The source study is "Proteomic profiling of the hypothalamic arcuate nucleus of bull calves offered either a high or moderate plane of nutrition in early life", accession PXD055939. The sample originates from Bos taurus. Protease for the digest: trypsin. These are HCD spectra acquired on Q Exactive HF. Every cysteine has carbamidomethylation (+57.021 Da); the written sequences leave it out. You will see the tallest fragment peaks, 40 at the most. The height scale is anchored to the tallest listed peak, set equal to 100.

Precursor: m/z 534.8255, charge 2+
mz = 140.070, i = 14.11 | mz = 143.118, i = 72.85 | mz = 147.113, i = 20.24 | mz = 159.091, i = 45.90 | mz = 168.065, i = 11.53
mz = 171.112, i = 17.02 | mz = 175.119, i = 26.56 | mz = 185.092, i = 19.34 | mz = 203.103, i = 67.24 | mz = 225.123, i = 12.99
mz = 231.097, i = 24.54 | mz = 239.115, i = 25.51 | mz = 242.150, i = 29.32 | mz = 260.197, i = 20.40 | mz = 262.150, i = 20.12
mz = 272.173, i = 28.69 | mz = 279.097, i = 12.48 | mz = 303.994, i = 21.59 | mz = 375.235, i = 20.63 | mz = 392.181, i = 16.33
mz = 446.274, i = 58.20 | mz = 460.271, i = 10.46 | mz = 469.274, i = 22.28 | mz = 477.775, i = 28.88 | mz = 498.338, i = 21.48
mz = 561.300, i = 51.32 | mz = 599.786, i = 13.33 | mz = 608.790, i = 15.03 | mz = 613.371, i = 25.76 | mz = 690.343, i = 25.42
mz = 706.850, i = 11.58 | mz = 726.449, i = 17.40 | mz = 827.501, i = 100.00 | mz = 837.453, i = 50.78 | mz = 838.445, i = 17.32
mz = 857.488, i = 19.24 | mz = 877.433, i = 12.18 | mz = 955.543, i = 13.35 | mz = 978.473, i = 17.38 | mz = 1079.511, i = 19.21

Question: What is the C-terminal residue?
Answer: It is arginine (R).

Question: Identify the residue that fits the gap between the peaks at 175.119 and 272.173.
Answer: Delta = 97.054; match: proline (P) (residue mass 97.053).

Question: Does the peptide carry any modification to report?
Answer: No modification to report.

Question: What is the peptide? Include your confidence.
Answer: IQTLDIIPR - very high

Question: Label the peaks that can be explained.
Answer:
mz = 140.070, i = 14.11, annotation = none | mz = 143.118, i = 72.85, annotation = none | mz = 147.113, i = 20.24, annotation = none | mz = 159.091, i = 45.90, annotation = none | mz = 168.065, i = 11.53, annotation = none
mz = 171.112, i = 17.02, annotation = none | mz = 175.119, i = 26.56, annotation = y1 | mz = 185.092, i = 19.34, annotation = none | mz = 203.103, i = 67.24, annotation = none | mz = 225.123, i = 12.99, annotation = b2-NH3
mz = 231.097, i = 24.54, annotation = none | mz = 239.115, i = 25.51, annotation = none | mz = 242.150, i = 29.32, annotation = b2 | mz = 260.197, i = 20.40, annotation = none | mz = 262.150, i = 20.12, annotation = none
mz = 272.173, i = 28.69, annotation = y2 | mz = 279.097, i = 12.48, annotation = none | mz = 303.994, i = 21.59, annotation = none | mz = 375.235, i = 20.63, annotation = none | mz = 392.181, i = 16.33, annotation = none
mz = 446.274, i = 58.20, annotation = none | mz = 460.271, i = 10.46, annotation = none | mz = 469.274, i = 22.28, annotation = y8-H2O++ | mz = 477.775, i = 28.88, annotation = none | mz = 498.338, i = 21.48, annotation = y4
mz = 561.300, i = 51.32, annotation = none | mz = 599.786, i = 13.33, annotation = none | mz = 608.790, i = 15.03, annotation = none | mz = 613.371, i = 25.76, annotation = y5 | mz = 690.343, i = 25.42, annotation = none
mz = 706.850, i = 11.58, annotation = none | mz = 726.449, i = 17.40, annotation = y6 | mz = 827.501, i = 100.00, annotation = y7 | mz = 837.453, i = 50.78, annotation = none | mz = 838.445, i = 17.32, annotation = none
mz = 857.488, i = 19.24, annotation = none | mz = 877.433, i = 12.18, annotation = none | mz = 955.543, i = 13.35, annotation = y8 | mz = 978.473, i = 17.38, annotation = none | mz = 1079.511, i = 19.21, annotation = none
Probably mixed in: GLLTHTTWEDALSR, 3+, precursor 533.94. Ions: 171.112 (b2), 262.150 (y2), 375.235 (y3), 446.274 (y4), 561.300 (y5), 690.343 (y6)